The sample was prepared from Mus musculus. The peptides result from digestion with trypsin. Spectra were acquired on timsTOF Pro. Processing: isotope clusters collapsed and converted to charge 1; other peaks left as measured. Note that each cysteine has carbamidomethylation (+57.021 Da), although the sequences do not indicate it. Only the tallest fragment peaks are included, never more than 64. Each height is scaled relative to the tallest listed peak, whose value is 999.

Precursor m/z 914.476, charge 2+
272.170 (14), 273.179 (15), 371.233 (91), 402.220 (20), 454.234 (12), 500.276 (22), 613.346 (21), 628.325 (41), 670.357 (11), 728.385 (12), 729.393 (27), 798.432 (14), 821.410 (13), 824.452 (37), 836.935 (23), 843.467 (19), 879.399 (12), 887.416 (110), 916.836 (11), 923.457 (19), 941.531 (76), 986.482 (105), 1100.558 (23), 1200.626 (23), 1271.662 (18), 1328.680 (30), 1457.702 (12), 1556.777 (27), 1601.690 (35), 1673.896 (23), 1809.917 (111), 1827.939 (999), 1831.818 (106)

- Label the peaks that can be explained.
  y2+ +PR	272.170
y5+ +NQV	613.346
y6+ +G	670.357
y8+ +CG	887.416
y9+ +V	986.482
y11+ +TL	1200.626
y12+ +A	1271.662
y13+ +G	1328.680
b3+ +GVK(hib)	371.233
b4+ +E	500.276
b6+ +GA	628.325
b9+ +TLV	941.531
b14+	1457.702
b15+ +V	1556.777
b8-H2O+	824.452
precursor+	1827.939

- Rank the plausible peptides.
  GVK(hib)EGATLVCGGNQVPR (probable)

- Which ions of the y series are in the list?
  y2, y5, y6, y8, y9, y11, y12 and y13.

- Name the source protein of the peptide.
  Cytosolic 10-formyltetrahydrofolate dehydrogenase (Aldh1l1, Q8R0Y6), residues 765 to 781.

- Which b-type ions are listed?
  b3, b4, b6, b9, b14 and b15.